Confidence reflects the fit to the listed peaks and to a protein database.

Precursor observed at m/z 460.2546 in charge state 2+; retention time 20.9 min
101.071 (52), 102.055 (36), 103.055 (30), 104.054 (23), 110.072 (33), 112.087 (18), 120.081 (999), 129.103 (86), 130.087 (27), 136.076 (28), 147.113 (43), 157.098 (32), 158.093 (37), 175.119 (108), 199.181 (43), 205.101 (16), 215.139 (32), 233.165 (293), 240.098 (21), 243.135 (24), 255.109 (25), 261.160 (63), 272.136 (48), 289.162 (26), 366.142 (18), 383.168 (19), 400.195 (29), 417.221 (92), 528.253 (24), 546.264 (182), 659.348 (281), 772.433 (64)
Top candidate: FLIEQNR
How sure: 99%
Modifications: none; Molecular formula: C41H66N12O12; Mass error: +2.5 ppm; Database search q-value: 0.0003; From protein: Procollagen-lysine,2-oxoglutarate 5-dioxygenase 2 (Plod2, Q9R0B9); Residues: 405-411; Taxon: Mus musculus
Fragment assignments: 120.081: F immonium, 233.165: a2, 659.348: y5, 546.264: y4, 175.119: y1, 417.221: y3, 772.433: y6, 261.160: b2, 101.071: Q immonium, 272.136: y2-NH3, 158.093: y1-NH3, 102.055: E immonium, 215.139: int. IE-CO, 400.195: y3-NH3, 289.162: y2, 243.135: int. IE, 528.253: y4-H2O, 112.087: R-NH3 immonium

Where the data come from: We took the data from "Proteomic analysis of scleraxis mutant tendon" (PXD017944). This sample is of Mus musculus origin. The sample: material: plantaris tendon; genotype: wild type; treatment: mechanical overload; time: 14 days overload; extract: 4 M guanidine-HCl soluble fraction. The protein sample was treated with trypsin for digestion. The mass spectrometer was Q Exactive.